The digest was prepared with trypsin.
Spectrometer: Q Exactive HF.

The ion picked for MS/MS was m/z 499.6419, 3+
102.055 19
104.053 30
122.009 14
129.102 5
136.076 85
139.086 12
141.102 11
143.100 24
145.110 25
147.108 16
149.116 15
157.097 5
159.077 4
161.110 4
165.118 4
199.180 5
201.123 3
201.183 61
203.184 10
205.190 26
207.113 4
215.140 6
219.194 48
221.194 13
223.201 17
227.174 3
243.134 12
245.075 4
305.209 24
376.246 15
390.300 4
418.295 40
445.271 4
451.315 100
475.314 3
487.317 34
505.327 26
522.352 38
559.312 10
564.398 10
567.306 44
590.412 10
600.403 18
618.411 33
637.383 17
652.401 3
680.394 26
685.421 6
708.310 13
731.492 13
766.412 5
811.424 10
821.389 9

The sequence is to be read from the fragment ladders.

Neutral precursor mass: 1495.904 Da, from m/z 499.6419 at charge 3+.

The y series goes from the C-terminus, and its starting value is water plus a proton (19.018):
y1 451.315: +432.297 = K(+304.21)
y2 522.352: +71.037 = A
y3 637.383: +115.031 = D
y4 766.412: +129.029 = E
Interval from the last y ion to the full peptide (MH+): 730.50 = an unread stretch

b series (read from the N-terminus; start 1.007, a proton):
b1 418.295: +417.288 = L/I with the terminal +304.21
b2 505.327: +87.032 = S
b3 618.411: +113.084 = L/I
b4 731.492: +113.081 = L/I

The match is (+304.21)-ISLLEDAK(+304.21) (calculated mass 1495.907 Da). These steps cannot tell L from I.

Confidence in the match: 99%
Labelled peaks: 102.055: imm E; 305.209: tag ion; 390.300: a1; 418.295: b1; 451.315: y1; 487.317: b2-H2O; 505.327: b2; 522.352: y2; 590.412: a3; 600.403: b3-H2O; 618.411: b3; 637.383: y3; 731.492: b4; 766.412: y4